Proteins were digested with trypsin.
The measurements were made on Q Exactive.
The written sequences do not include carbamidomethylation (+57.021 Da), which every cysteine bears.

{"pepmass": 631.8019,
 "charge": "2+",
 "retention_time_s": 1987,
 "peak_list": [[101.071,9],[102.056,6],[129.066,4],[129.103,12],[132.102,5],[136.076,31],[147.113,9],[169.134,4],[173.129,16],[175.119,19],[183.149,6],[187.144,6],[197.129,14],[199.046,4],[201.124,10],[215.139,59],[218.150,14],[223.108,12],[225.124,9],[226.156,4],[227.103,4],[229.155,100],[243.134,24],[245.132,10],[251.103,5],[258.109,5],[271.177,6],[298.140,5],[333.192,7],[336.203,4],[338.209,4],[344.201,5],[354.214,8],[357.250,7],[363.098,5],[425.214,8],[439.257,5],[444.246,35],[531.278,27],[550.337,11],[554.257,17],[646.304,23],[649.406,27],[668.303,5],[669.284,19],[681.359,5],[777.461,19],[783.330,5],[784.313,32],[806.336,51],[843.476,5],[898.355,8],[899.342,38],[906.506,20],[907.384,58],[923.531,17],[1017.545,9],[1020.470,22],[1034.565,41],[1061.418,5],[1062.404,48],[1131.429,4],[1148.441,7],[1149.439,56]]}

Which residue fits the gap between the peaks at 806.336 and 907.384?
The step is 101.048; threonine (T) has residue mass 101.048 and matches it.

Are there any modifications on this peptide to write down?
Nope.

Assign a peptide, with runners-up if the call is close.
ELLTCDSPEAK (prob. 99%)

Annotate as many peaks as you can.
a1	102.056
y1-H2O	129.103
y1	147.113
y2-NH3	201.124
a2	215.139
y2	218.150
b2-H2O	225.124
b2	243.134
internal-PEA	298.140
b3-H2O	338.209
internal-CDS	363.098
b4-H2O	439.257
y4	444.246
y5	531.278
y6	646.304
y7	806.336
y8	907.384
y9	1020.470

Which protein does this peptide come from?
DNA 3'-5' helicase (FUT82_04030, A0AAE6IS36, Treponema phagedenis), residues 74 to 84 (not unique: other genes encoding it, 1).

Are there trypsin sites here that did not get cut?
None present.

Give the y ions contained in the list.
y1, y2, y4, y5, y6, y7, y8 and y9.

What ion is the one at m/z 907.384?
m/z 907.384 is due to y8, that is, the last 8 residues (TCDSPEAK), charge 1+.